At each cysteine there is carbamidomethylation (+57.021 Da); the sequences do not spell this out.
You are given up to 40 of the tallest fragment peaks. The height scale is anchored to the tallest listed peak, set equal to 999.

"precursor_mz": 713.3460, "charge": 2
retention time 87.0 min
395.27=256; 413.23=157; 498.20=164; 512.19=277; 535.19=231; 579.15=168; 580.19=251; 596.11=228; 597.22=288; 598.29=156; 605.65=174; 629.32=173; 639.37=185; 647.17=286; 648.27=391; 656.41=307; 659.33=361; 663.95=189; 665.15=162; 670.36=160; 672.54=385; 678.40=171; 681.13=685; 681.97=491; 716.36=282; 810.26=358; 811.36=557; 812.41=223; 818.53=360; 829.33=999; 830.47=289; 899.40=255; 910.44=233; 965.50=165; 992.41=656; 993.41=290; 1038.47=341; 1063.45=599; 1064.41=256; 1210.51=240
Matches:
- NTM[Oxidation]AYIGFVEEK[Label:13C(6)15N(2)] (confidence 99%)
Modified residues: oxidation on M3 and a heavy SILAC label on K12; Molecular formula: C57[13C]6H96N12[15N]2O21S; Calculated mass: 1424.6737 Da; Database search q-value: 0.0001; Protein: PDZ and LIM domain protein 5 (PDLIM5, Q96HC4); Protein positions: 451-462; Species: Homo sapiens
What each peak is:
395.27=256 none; 413.23=157 y3; 498.20=164 none; 512.19=277 y4; 535.19=231 none; 579.15=168 b5-H2O; 580.19=251 b5-NH3; 596.11=228 none; 597.22=288 b5; 598.29=156 none; 605.65=174 y10^2+; 629.32=173 none; 639.37=185 none; 647.17=286 none; 648.27=391 none; 656.41=307 y11^2+; 659.33=361 y5; 663.95=189 none; 665.15=162 none; 670.36=160 none; 672.54=385 none; 678.40=171 none; 681.13=685 none; 681.97=491 none; 716.36=282 y6; 810.26=358 none; 811.36=557 none; 812.41=223 none; 818.53=360 none; 829.33=999 y7; 830.47=289 y7 M+1; 899.40=255 none; 910.44=233 none; 965.50=165 none; 992.41=656 y8; 993.41=290 y8 M+1; 1038.47=341 none; 1063.45=599 y9; 1064.41=256 y9 M+1; 1210.51=240 y10

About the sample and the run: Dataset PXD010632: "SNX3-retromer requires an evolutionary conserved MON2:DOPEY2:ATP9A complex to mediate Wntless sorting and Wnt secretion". Organism of origin: Homo sapiens. Recorded for this sample: strain: RPE-1; material: cell lysate; extract: GFP nanotrap immunoprecipitation; silac channels: GFP (light), GFP-SNX3 (medium), GFP-SNX12 (heavy). Proteins were digested with trypsin. Tandem mass spectra were obtained on LTQ Orbitrap Velos by means of CID fragmentation. Fragments were measured at unit resolution, so match them within 0.5 m/z.